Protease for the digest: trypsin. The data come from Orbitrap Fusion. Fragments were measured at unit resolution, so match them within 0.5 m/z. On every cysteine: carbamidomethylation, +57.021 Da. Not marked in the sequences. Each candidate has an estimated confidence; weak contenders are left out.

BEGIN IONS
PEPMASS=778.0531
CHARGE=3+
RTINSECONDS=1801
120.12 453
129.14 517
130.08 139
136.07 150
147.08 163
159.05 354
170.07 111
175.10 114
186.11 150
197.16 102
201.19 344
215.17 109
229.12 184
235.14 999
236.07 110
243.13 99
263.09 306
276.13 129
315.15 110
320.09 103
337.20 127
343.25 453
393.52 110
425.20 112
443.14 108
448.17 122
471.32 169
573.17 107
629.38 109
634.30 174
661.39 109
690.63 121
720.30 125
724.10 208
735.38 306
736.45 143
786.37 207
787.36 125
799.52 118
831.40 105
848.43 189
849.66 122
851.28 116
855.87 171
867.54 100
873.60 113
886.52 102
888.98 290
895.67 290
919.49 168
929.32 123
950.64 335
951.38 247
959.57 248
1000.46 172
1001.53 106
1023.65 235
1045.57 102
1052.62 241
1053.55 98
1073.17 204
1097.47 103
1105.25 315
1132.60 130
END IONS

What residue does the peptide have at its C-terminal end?
Lysine, i.e. K.

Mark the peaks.
| m/z | ion |
|---|---|
| 147.08 | y1 +K |
| 276.13 | y2 +E |
| 786.37 | y7 |
| 724.10 | y12++ |
| 831.40 | y14++ +VD |
| 895.67 | y15++ +E |
| 959.57 | y16++ +Q |
| 1052.62 | y17++ +W |
| 229.12 | b2 +DI |
| 851.28 | b14++ |
| 129.14 | y1-H2O |
| 950.64 | y16-H2O++ |
| 201.19 | a2 |
| 886.52 | b7 or y15-H2O++ |
| 120.12 | immonium F |
| 159.05 | immonium W |
| 787.36 | y7 13C |

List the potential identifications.
  DIWQEVDFRDEIPGLKDEK, probability 0.99

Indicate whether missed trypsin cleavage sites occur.
Cleavage was missed after R9 and K16, for a total of 2.

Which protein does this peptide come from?
Ribosome biogenesis protein NOP53 (CG1785, Q9W3C2, Drosophila melanogaster), residues 156 to 174.

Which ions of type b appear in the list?
b2 and b14.